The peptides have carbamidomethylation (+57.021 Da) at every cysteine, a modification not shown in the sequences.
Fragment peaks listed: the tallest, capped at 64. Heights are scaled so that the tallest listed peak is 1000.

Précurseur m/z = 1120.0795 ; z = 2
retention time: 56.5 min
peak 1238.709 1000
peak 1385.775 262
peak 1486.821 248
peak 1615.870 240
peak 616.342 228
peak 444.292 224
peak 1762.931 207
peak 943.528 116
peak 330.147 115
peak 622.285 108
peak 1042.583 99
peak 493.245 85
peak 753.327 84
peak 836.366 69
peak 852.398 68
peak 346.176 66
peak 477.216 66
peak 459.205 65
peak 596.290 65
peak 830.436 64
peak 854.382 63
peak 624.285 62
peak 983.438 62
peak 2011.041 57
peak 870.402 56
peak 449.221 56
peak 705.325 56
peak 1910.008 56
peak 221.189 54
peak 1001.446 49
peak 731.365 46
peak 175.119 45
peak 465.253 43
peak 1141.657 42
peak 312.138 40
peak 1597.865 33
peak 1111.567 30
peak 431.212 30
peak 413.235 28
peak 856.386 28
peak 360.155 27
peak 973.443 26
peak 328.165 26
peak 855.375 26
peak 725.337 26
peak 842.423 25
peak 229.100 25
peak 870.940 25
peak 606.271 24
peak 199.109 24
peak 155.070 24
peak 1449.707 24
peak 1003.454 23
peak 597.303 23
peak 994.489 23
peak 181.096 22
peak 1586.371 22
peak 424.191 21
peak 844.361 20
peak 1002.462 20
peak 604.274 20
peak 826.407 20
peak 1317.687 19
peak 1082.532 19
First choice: MPTFFETFPVVLVDGDGIVR
How sure: near certain, 99%
Mods: none
Formula: C105H159N23O29S
Calculated monoisotopic mass: 2238.1395 Da
Matched intensity: 85%
Cleavages seen: 15 of 19
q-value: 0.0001
From protein: Photosystem II CP47 reaction center protein (psbB, Q3C1K3)
Observed mass: 2238.144 Da
Ions assigned:
- y1, 175.119
- int PT-18, 181.096
- int PT, 199.109
- b2, 229.100
- b3-18, 312.138
- int PTF-18, 328.165
- b3, 330.147
- int PTF, 346.176
- y4, 444.292
- a4, 449.221
- b4-18, 459.205
- b4, 477.216
- int PTFF, 493.245
- a5, 596.290
- b5-18, 606.271
- y6, 616.342
- int PTFFE, 622.285
- b5, 624.285
- y7, 731.365
- b6, 753.327
- y8, 830.436
- b7-18, 836.366
- b7, 854.382
- y9, 943.528
- a8, 973.443
- b8-18, 983.438
- b8, 1001.446
- y10, 1042.583
- p-17^2+, 1111.567
- y11, 1141.657
- y12, 1238.709
- y13, 1385.775
- y14, 1486.821
- y15-18, 1597.865
- y15, 1615.870
- y16, 1762.931
- y17, 1910.008
- y18, 2011.041

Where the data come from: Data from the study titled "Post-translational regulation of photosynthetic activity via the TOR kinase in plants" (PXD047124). Species: Nicotiana benthamiana. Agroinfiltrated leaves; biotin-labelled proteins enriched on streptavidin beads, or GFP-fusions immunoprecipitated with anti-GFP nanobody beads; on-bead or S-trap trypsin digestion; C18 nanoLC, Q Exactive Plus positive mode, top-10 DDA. Sample conditions: material: leaf; treatment: biotin labelling; extract: streptavidin enrichment of biotinylated proteins. Peptides were generated by digestion with trypsin. Fragmentation by HCD.